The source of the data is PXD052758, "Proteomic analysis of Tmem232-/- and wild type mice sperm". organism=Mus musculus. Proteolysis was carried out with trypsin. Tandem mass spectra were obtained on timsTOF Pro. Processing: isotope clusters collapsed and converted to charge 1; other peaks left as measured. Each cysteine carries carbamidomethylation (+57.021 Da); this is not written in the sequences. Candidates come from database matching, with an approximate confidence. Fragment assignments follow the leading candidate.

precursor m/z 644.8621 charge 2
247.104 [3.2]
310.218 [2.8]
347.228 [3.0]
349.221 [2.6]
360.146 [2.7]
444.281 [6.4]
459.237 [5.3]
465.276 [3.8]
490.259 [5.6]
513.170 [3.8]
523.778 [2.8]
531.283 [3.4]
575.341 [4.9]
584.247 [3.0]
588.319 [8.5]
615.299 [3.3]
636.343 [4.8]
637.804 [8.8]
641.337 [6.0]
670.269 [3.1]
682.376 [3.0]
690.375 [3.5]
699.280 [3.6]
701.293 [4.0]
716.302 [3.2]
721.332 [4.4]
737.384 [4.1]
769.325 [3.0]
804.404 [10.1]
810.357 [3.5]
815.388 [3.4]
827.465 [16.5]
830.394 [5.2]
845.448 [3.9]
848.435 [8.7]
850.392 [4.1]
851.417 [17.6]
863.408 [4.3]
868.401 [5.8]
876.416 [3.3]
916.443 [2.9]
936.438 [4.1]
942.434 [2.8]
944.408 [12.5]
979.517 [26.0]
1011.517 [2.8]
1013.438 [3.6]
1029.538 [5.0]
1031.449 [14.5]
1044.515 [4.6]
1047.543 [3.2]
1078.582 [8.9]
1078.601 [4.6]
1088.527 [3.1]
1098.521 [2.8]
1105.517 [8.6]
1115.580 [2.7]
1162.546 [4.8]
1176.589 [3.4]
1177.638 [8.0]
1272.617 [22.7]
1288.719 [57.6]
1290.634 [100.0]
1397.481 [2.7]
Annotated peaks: 347.228 y3 +SIK, 444.281 y4 +P, 851.417 y7 +N(+0.98)EY, 979.517 y8 +K, 490.259 y8(2+), 1078.582 y9 +V, 588.319 y10(2+) +P, 310.218 b3 +LPV, 682.376 b6 +KN(+0.98)E, 845.448 b7 +Y, 1029.538 b9 +PS, 531.283 y9-NH3(2+), 1011.517 b9-H2O, 636.343 p-NH3(2+), 1288.719 p
Best match: LPVKN(+0.98)EYPSIK, 85%
Mods: deamidation on N5 | Precursor error: +1.7 ppm | Intensity explained: 31% | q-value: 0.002 | Taxon: Mus musculus | Observed mass: 1287.710 Da | Residues the ladder does not order: N5-E6, I10-K11